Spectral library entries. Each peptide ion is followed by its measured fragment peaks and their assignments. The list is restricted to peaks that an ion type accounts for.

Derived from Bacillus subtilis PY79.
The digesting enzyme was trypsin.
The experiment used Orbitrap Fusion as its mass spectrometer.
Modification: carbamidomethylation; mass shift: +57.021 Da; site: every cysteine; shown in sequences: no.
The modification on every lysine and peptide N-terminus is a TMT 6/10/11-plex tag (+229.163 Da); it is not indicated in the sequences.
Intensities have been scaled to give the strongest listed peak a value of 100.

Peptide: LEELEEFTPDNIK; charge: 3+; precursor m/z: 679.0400
102.055(21%) "E immonium",120.081(84%) "F immonium",213.087(15%) "int. PD",230.171(43%) "tag ion",241.082(13%) "int. EE-H2O",249.124(11%) "int. FT"
259.093(9%) "int. EE",277.119(10%) "int. EF",327.131(9%) "int. PDN",343.255(7%) "b1",376.277(65%) "y1",472.298(15%) "b2"
489.361(29%) "y2",573.347(8%) "a3",601.341(51%) "b3",603.405(45%) "y3",686.431(7%) "a4",701.406(9%) "y4-NH3"
714.426(44%) "b4",718.432(54%) "y4",797.473(10%) "y5-H2O",815.483(100%) "y5",843.469(74%) "b5",944.516(18%) "a6"
972.511(98%) "b6",1091.583(12%) "a7",1119.580(18%) "b7",1202.616(4%) "b8-H2O"
Estimated confidence: firm

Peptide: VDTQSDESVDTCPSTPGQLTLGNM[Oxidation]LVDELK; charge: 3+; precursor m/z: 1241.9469
133.043(11%) "C(cam) immonium",230.171(74%) "tag ion",262.086(8%) "int. TC",283.141(80%) "int. PGQ",301.244(14%) "a1",329.239(18%) "b1"
376.277(100%) "y1",396.225(14%) "int. PGQL",444.267(45%) "b2",489.361(43%) "y2",545.316(24%) "b3",600.394(9%) "y3-H2O"
618.404(59%) "y3",673.374(46%) "b4",733.431(71%) "y4",760.407(27%) "b5",832.500(40%) "y5",875.433(86%) "b6"
945.584(32%) "y6",976.476(9%) "a7",1004.475(55%) "b7",1028.621(20%) "y7-CH4SO",1063.517(13%) "a8",1073.496(50%) "b8-H2O"
1091.506(49%) "b8",1142.661(15%) "y8-CH4SO",1190.580(26%) "b9",1199.692(65%) "y9-CH4SO",1263.680(20%) "y9",1305.604(44%) "b10"
1312.771(11%) "y10-CH4SO",1413.815(12%) "y11-CH4SO"
Estimated confidence: firm

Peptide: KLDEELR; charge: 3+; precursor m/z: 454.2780
102.055(11%) "E immonium",158.093(19%) "y1-NH3",175.119(62%) "y1",230.171(63%) "tag ion",288.204(50%) "y2",294.219(9%) "b1++"
546.290(33%) "y4",559.434(17%) "a1",661.317(8%) "y5",774.402(15%) "y6",815.536(84%) "b3",916.589(24%) "a4"
944.587(53%) "b4",1045.632(57%) "a5",1073.627(54%) "b5",1360.823(100%) "precursor"
Estimated confidence: firm

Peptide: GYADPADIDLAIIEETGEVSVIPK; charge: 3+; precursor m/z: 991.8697
102.055(3%) "E immonium",136.075(7%) "Y immonium",187.071(2%) "int. AD",201.123(5%) "int. DI-CO",213.087(3%) "int. DP",215.139(3%) "int. IE-CO"
227.175(2%) "int. II",229.118(9%) "int. DI",230.170(20%) "tag ion",243.134(5%) "int. IE",259.092(3%) "int. EE",284.124(8%) "int. ADP"
288.119(4%) "int. ETG",344.146(7%) "int. DID",376.276(27%) "y1",399.152(2%) "int. DPAD",473.329(100%) "y2",512.236(8%) "int. PADID"
521.293(5%) "b3",586.414(18%) "y3",636.320(62%) "b4",685.481(5%) "y4",772.514(10%) "y5",804.410(12%) "b6"
871.585(3%) "y6",919.438(63%) "b7",1032.522(28%) "b8",1147.550(84%) "b9",1260.634(21%) "b10",1331.672(42%) "b11"
1444.764(6%) "b12"
Estimated confidence: firm